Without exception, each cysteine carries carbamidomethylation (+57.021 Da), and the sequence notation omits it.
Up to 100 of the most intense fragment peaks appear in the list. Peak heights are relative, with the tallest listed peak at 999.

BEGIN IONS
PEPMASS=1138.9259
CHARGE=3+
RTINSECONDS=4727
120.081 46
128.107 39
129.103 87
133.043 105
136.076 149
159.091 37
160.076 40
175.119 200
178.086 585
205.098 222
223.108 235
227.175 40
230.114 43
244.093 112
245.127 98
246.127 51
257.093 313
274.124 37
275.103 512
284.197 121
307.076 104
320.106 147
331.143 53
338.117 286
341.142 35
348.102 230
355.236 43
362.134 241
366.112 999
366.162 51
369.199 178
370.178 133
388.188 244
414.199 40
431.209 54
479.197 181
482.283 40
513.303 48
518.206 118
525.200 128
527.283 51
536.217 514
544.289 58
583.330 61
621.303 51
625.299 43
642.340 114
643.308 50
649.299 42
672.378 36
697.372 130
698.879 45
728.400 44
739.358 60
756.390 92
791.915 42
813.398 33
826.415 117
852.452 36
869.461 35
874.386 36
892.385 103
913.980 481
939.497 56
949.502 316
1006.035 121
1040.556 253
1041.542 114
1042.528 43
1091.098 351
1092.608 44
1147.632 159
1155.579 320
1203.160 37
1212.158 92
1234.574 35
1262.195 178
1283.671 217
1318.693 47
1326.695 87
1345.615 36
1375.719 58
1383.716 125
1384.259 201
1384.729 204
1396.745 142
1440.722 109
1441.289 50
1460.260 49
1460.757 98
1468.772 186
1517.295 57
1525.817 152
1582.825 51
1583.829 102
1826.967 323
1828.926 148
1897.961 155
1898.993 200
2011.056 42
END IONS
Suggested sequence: [+42.0106]-YCIGLNETQLGIIAPFWLKDTLENTIGHR
Certainty: strong
Modified residues: acetylation on the N-terminus
Calculated mass: 3413.7442 Da
Explained intensity: 65%
Bonds covered: 23 of 28
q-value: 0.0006
From protein: Enoyl-CoA delta isomerase 1, mitochondrial (ECI1, P42126)
Organism: Homo sapiens
Assignments:
175.119 → y1
369.199 → y3
482.283 → y4
583.330 → y5
697.372 → y6
826.415 → y7
939.497 → y8
1040.556 → y9
1155.579 → y10
1283.671 → y11
642.340 → y11++
1396.745 → y12
698.879 → y12++
1582.825 → y13
791.915 → y13++
1826.967 → y15
913.980 → y15++
1897.961 → y16
949.502 → y16++
2011.056 → y17
1006.035 → y17++
1091.098 → y19++
1147.632 → y20++
1262.195 → y22++
1326.695 → y23++
1383.716 → y24++
1468.772 → y26++
366.112 → b2
479.197 → b3
536.217 → b4
649.299 → b5
892.385 → b7
1234.574 → b10
1203.160 → y21-NH3++
1460.260 → y26-NH3++
348.102 → b2-H2O
518.206 → b4-H2O
874.386 → b7-H2O
178.086 → a1
338.117 → a2
621.303 → a5
227.175 → int II
230.114 → int TQ
244.093 → int NE
245.127 → int PF
246.127 → int CI-CO
274.124 → int CI
284.197 → int IGL
331.143 → int CIG
355.236 → int GIIA
414.199 → int GLNE
431.209 → int PFW
544.289 → int PFWL
120.081 → F immonium
133.043 → C(cam) immonium
136.076 → Y immonium
159.091 → W immonium
1460.757 → y26-NH3++ isotope

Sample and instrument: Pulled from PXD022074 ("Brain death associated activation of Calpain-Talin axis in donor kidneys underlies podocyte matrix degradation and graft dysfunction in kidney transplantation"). Sample origin: Homo sapiens. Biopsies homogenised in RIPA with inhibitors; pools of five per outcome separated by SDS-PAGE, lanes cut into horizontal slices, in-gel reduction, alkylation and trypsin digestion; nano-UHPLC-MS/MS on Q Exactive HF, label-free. The sample: run type: fraction series; material: kidney cortex biopsy, pooled; fraction: gel slice 18. Protease: trypsin. The instrument was Q Exactive HF.